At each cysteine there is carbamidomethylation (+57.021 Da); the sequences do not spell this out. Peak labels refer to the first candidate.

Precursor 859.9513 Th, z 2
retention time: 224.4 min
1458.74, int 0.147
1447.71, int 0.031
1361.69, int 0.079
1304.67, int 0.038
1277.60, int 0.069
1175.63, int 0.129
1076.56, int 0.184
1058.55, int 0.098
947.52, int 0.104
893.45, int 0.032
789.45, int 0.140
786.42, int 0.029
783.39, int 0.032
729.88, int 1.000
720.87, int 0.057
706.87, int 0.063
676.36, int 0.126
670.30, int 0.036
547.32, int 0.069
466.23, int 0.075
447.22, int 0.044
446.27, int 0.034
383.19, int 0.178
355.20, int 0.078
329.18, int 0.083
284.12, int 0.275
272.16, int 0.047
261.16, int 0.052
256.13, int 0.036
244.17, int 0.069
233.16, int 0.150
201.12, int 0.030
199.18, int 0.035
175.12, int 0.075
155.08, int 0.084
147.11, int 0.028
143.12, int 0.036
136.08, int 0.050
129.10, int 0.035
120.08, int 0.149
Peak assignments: 120.08 immonium F | 155.08 int. PG | 175.12 y1 | 201.12 int. SL | 233.16 a2 | 261.16 b2 | 272.16 int. SAI | 284.12 int. PGE | 383.19 int. PGEV | 446.27 y4 | 547.32 y5 | 676.36 y6 | 720.87 y14-H2O++ | 729.88 y14++ | 786.42 y15++ | 789.45 y7 | 947.52 y9 | 1058.55 y10-H2O | 1076.56 y10 | 1175.63 y11 | 1304.67 y12 | 1361.69 y13 | 1458.74 y14
Plausible peptides:
  FLPGEVT(+27.99)SAIETSLAR [90%]
Modifications: formylation on T7 | Error: -0.4 ppm | Explained intensity: 80% | Bonds covered: 12 of 15 | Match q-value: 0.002 | Neutral mass: 1717.888 Da | Residues whose order the peaks leave open: S8-A9, S13-A15

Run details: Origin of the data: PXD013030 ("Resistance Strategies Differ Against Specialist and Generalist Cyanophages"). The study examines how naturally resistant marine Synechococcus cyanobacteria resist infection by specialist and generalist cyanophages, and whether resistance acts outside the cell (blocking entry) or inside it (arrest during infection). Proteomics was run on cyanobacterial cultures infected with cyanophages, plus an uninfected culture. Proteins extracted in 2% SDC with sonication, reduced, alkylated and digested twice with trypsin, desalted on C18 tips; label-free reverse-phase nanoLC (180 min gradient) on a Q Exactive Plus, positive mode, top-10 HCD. Sample conditions: organism: Synechococcus; treatment: cyanophage infection. Cleavage enzyme: trypsin. Frag. method: HCD.